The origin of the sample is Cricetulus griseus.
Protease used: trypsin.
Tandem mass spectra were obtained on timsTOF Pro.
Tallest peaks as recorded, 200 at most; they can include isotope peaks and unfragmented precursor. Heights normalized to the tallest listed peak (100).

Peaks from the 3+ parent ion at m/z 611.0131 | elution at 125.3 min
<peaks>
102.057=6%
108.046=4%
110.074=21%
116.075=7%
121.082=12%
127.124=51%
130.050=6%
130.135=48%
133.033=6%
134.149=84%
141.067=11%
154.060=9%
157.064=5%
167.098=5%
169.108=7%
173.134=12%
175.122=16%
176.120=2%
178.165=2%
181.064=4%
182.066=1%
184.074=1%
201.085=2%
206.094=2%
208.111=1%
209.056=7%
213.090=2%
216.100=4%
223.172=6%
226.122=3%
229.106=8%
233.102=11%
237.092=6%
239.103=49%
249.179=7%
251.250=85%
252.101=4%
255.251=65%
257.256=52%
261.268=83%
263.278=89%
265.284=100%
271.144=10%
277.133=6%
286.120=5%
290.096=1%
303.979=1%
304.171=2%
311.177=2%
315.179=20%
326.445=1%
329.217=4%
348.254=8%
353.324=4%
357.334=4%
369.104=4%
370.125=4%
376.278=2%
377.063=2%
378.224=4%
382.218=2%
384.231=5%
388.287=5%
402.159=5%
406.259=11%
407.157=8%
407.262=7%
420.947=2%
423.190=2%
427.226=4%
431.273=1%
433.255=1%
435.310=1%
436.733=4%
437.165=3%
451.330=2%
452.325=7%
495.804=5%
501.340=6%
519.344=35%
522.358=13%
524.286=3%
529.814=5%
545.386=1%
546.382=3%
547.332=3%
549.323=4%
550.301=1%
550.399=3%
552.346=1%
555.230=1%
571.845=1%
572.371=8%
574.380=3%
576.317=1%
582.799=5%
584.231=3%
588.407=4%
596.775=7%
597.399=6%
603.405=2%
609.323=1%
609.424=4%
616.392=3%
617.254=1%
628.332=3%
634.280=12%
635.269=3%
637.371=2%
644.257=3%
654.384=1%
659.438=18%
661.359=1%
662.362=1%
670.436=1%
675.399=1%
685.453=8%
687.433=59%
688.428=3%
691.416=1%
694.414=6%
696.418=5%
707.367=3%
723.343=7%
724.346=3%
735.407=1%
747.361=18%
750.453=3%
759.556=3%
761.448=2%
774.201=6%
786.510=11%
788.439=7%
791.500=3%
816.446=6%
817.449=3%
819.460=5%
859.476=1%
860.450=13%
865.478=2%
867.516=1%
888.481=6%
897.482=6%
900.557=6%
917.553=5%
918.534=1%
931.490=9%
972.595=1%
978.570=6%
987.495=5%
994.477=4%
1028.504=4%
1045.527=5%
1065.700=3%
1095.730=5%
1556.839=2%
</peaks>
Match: (tmtpro)-TLPAVNALISQDER
Probability correct: 0.99
Formula: C73[13C]7H136N20[15N]2O26
Calculated mass: 1830.0172 Da
Mass error: +0.2 ppm
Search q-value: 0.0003
Protein match: E3 ubiquitin-protein ligase RNF213 (Rnf213, A0A9J7H2D3)
Location: 4704-4717
Organism: Cricetulus griseus
Fragment annotation: {"175.122": "y1", "634.280": "y5", "747.361": "y6", "860.450": "y7", "931.490": "y8", "1045.527": "y9", "406.259": "b1", "519.344": "b2", "616.392": "b3", "687.433": "b4", "786.510": "b5", "900.557": "b6", "402.159": "y3-NH3", "617.254": "y5-NH3", "1028.504": "y9-NH3", "501.340": "b2-H2O", "588.407": "a3", "659.438": "a4", "127.124": "reporter", "130.135": "reporter", "134.149": "reporter"}